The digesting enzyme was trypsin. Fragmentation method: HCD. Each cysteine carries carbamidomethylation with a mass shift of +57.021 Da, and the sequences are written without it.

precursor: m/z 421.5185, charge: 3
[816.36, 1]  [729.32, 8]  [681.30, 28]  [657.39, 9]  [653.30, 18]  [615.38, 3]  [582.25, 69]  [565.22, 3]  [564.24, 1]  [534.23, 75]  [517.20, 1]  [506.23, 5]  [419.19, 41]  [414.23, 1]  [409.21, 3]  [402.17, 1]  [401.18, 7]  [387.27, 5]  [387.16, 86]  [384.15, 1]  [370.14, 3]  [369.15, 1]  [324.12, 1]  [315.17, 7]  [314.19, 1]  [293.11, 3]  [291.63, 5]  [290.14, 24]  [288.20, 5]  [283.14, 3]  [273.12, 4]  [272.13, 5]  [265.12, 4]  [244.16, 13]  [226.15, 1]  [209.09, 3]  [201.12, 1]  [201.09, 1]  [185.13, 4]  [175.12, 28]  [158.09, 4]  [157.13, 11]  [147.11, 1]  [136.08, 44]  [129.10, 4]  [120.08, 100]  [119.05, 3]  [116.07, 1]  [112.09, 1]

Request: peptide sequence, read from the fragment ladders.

The precursor has m/z 421.5185 and charge 3+, which gives a neutral mass of 1261.534 Da.

The y series is read from the C-terminus and starts from water plus a proton (19.018):
y1 175.12: +156.10 = R
y2 290.14: +115.02 = D
y3 419.19: +129.05 = E
y4 582.25: +163.06 = Y
y5 729.32: +147.07 = F
End of the y ladder to MH+: 533.22 = a gap, not read here

Reading the b ions from the N-terminus, with a proton (1.007) as the start:
b2 272.13: +271.12 = possibly D + R (order not shown)
b3 387.16: +115.03 = D
b4 534.23: +147.07 = F
b5 681.30: +147.07 = F

So far the sequence reads <gap 271.12>DFFYEDR, with masses in place of the unread parts.

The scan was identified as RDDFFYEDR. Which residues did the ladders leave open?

RD weighs 271.128, for the gap of 271.12.
The peptide's calculated mass is 1261.536 Da.

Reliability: confident
Assignments: 112.09 = imm R-NH3, 120.08 = imm F, 136.08 = imm Y, 158.09 = y1-NH3, 175.12 = y1, 201.09 = y3-H2O 2+, 265.12 = internal YE-CO, 272.13 = b2, 273.12 = y2-NH3, 290.14 = y2, 291.63 = y4 2+, 293.11 = internal YE, 369.15 = b3-H2O, 370.14 = b3-NH3, 387.16 = b3, 401.18 = y3-H2O, 402.17 = y3-NH3, 419.19 = y3, 506.23 = a4, 517.20 = b4-NH3, 534.23 = b4, 564.24 = y4-H2O, 565.22 = y4-NH3, 582.25 = y4, 653.30 = a5, 681.30 = b5, 729.32 = y5